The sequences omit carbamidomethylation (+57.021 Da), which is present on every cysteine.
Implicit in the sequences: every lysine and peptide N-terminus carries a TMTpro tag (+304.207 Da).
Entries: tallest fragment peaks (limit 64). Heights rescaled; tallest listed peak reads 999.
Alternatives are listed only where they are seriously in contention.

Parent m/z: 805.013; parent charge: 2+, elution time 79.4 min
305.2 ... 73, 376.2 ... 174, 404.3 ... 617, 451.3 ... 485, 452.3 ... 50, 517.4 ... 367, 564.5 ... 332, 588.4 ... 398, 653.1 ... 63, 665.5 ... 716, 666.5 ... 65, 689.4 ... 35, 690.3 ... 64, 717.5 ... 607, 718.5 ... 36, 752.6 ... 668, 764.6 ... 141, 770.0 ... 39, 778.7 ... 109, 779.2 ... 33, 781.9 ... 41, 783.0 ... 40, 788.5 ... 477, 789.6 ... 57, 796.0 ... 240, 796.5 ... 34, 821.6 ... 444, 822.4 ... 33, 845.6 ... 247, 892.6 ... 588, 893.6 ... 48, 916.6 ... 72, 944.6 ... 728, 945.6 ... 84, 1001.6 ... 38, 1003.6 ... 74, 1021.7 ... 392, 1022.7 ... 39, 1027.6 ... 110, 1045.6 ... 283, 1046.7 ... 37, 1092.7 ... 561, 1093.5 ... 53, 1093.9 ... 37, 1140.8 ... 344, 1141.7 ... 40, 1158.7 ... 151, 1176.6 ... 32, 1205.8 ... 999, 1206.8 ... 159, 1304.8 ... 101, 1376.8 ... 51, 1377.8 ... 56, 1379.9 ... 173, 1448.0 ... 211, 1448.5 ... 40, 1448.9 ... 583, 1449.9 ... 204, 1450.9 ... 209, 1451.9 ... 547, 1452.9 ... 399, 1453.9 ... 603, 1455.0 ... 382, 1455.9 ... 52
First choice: VLAEAGVTLK
How sure: 99%
Mods: only the fixed ones | Formula: C61[13C]14H131N13[15N]4O20 | Explained intensity: 68% | Bond coverage: 9 of 9 | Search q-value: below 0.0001 | Protein: Elongation factor Ts (tsf, A0A291QGI1) | Location: 260-269 | Species: Streptomyces formicae | Neutral mass: 1608.011 Da | Order not shown by the fragments: none
What each peak is:
| m/z | ion |
|---|---|
| 376.2 | a1+ |
| 404.3 | b1+ |
| 451.3 | y1+ |
| 452.3 | y1+ 13C |
| 517.4 | b2+ |
| 564.5 | y2+ |
| 588.4 | b3+ |
| 665.5 | y3+ |
| 666.5 | y3+ 13C |
| 689.4 | a4+ |
| 717.5 | b4+ |
| 718.5 | b4+ 13C |
| 764.6 | y4+ |
| 788.5 | b5+ |
| 789.6 | b5+ 13C |
| 796.0 | precursor-H2O++ |
| 821.6 | y5+ |
| 845.6 | b6+ |
| 892.6 | y6+ |
| 893.6 | y6+ 13C |
| 916.6 | a7+ |
| 944.6 | b7+ |
| 945.6 | b7+ 13C |
| 1003.6 | y7-H2O+ |
| 1021.7 | y7+ |
| 1022.7 | y7+ 13C |
| 1027.6 | b8-H2O+ |
| 1045.6 | b8+ |
| 1046.7 | b8+ 13C |
| 1092.7 | y8+ |
| 1093.5 | y8+ 13C |
| 1140.8 | b9-H2O+ |
| 1141.7 | b9-H2O+ 13C |
| 1158.7 | b9+ |
| 1205.8 | y9+ |
| 1206.8 | y9+ 13C |

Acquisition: The sample analysed here came from Streptomyces formicae. Experimental condition: material: whole-cell biomass; medium: SFM agar; time: 5 days growth. Protease for the digest: trypsin. Data were collected with CID fragmentation on Orbitrap Eclipse. MS2 resolution: low (0.5 m/z tolerance).